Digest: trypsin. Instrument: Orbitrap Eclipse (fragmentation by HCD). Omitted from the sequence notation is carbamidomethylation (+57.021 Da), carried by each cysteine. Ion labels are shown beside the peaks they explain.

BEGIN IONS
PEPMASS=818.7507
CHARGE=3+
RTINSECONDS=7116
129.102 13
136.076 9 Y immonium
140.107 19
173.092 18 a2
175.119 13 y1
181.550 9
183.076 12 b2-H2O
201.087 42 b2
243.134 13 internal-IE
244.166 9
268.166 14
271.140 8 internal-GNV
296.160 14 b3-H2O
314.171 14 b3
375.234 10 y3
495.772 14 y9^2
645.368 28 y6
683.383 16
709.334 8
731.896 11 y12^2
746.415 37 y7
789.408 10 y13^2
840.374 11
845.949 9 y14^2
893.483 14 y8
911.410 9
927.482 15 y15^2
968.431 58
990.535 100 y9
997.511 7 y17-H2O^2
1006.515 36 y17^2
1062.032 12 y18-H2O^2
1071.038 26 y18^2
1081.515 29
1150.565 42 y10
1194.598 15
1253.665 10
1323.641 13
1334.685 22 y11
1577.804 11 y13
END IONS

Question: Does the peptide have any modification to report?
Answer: Modified: yes (propionylation on K11).

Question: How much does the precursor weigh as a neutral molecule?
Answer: 2453.230 Da, where the mass equals 3 times (m/z − 1.00728).

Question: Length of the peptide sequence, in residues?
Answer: A total of 21 residues.

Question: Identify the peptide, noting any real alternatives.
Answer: EAIEGTYIDKK(prop)CPFTGNVSIR
Match confidence: 85%
Lower-ranked matches: EAIEGTYIDK(prop)KCPFTGNVSIR (5%)
The doubt is over which residue is modified.

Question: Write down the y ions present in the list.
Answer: y1, y3, y6, y7, y8, y9, y10, y11, y12, y13, y14, y15, y17 and y18.